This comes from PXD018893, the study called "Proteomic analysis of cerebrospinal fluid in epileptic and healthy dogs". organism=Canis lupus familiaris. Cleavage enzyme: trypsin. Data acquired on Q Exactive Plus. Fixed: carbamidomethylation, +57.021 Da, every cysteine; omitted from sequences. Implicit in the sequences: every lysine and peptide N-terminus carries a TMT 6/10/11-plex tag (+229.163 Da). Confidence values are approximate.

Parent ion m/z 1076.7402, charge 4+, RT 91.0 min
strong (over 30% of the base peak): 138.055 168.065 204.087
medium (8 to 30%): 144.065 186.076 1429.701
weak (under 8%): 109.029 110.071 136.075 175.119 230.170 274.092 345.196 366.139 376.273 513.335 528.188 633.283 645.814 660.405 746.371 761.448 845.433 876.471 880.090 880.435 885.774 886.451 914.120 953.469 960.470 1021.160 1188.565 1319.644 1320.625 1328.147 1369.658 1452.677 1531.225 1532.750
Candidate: DQCIVDDITYNVNDTFHK carrying about 1648 Da of N-glycan of unsettled composition, taking the precursor as the M+1 isotope peak, probability 0.90
Fragment ions:
376.273 → y1
513.335 → y2
660.405 → y3
761.448 → y4
876.471 → y5
345.196 → b1
633.283 → b3
746.371 → b4
845.433 → b5
960.470 → b6
1188.565 → b8
1452.677 → b10
138.055 → ox HexNAc fragment
144.065 → ox HexNAc fragment
168.065 → ox HexNAc-2H2O
186.076 → ox HexNAc-H2O
204.087 → ox HexNAc
366.139 → ox HexHexNAc
528.188 → ox Hex2HexNAc
885.774 → Y0^3
953.469 → Y1^3
1021.160 → Y2^3
1328.147 → Y0^2
1429.701 → Y1^2
1531.225 → Y2^2
110.071 → immonium H
136.075 → immonium Y
230.170 → intact tag